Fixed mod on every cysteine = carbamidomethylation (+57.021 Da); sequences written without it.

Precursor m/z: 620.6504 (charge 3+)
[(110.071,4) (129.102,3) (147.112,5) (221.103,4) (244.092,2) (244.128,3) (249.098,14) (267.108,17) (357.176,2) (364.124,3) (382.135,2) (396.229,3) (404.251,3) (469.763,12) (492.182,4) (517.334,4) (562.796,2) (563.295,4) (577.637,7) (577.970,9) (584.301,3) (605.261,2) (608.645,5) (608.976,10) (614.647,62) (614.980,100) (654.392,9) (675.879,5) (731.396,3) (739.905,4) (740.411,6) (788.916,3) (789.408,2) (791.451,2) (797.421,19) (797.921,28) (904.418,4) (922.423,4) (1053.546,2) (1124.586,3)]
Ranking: {"EHN[+0.9840]QLLADFHHIGSIK": 0.98}
Formula: C83H126N24O25; Calculated monoisotopic mass: 1858.9326 Da; Mass error: -1.7 ppm; Share of listed intensity explained: 91%; Protein: Ly6/PLAUR domain-containing protein 4 (LYPD4, Q6UWN0); Protein positions: 194-209; Measured neutral mass: 1858.929 Da; Order not fixed by the main ion series: G13-I15
Peak assignments:
[(110.071,4) [Imm-H] (129.102,3) [y1-H2O] (147.112,5) [y1] (221.103,4) [unassigned] (244.092,2) [internal N[+0.9840]Q] (244.128,3) [unassigned] (249.098,14) [b2-H2O] (267.108,17) [b2] (357.176,2) [internal N[+0.9840]QL] (364.124,3) [b3-H2O] (382.135,2) [b3] (396.229,3) [y7^2+] (404.251,3) [y4] (469.763,12) [y8^2+] (492.182,4) [b4-H2O] (517.334,4) [y5] (562.796,2) [y10^2+] (563.295,4) [unassigned] (577.637,7) [y15^3+] (577.970,9) [y15^3+ M+1] (584.301,3) [unassigned] (605.261,2) [b5-H2O] (608.645,5) [unassigned] (608.976,10) [unassigned] (614.647,62) [p-H2O^3+] (614.980,100) [p-NH3^3+] (654.392,9) [y6] (675.879,5) [y12^2+] (731.396,3) [y13-NH3^2+] (739.905,4) [y13^2+] (740.411,6) [y13^2+ M+1] (788.916,3) [unassigned] (789.408,2) [unassigned] (791.451,2) [y7] (797.421,19) [y14^2+] (797.921,28) [y14^2+ M+1] (904.418,4) [b8-H2O] (922.423,4) [b8] (1053.546,2) [y9] (1124.586,3) [y10]]

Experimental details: Source species: Homo sapiens. Enzymatic digestion was performed using trypsin. Fragmentation by HCD.